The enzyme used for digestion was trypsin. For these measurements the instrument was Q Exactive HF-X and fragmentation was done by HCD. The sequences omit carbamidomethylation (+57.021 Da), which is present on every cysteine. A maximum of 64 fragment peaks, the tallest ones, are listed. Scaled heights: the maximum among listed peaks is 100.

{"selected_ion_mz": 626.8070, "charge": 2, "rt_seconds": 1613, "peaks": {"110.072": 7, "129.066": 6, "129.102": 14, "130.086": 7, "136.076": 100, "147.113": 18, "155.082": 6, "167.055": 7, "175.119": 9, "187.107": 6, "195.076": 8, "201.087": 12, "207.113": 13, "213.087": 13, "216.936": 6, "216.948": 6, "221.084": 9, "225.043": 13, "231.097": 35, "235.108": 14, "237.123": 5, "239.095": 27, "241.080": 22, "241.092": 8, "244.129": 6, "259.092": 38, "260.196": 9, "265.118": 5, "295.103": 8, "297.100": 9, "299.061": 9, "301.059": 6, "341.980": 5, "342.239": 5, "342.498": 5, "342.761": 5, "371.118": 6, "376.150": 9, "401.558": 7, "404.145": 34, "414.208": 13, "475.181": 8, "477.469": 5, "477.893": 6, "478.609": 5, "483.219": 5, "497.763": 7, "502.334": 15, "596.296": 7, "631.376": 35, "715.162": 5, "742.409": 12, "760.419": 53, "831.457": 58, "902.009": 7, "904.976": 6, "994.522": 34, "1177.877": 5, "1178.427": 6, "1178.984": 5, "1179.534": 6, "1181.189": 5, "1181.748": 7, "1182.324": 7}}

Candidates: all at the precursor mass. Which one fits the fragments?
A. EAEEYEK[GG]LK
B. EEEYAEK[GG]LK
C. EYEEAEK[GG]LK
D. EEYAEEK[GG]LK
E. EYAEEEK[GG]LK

D. Matched b and y ions per candidate: 5 for A, 7 for B, 5 for C, 9 for D and 5 for E.

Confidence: 0.99
Peak labels: 136.08 [immonium Y] | 831.46 [y6] | 760.42 [y5] | 259.09 [b2] | 231.10 [a2] | 631.38 [y4] | 404.15 [b3-H2O] | 994.52 [y7] | 241.08 [b2-H2O] | 147.11 [y1] | 502.33 [y3] | 129.10 [y1-H2O] | 235.11 [internal YA] | 207.11 [internal YA-CO] | 201.09 [internal AE] | 742.41 [y5-H2O] | 260.20 [y2] | 475.18 [b4-H2O] | 130.09 [y1-NH3] | 497.76 [y7(2+)]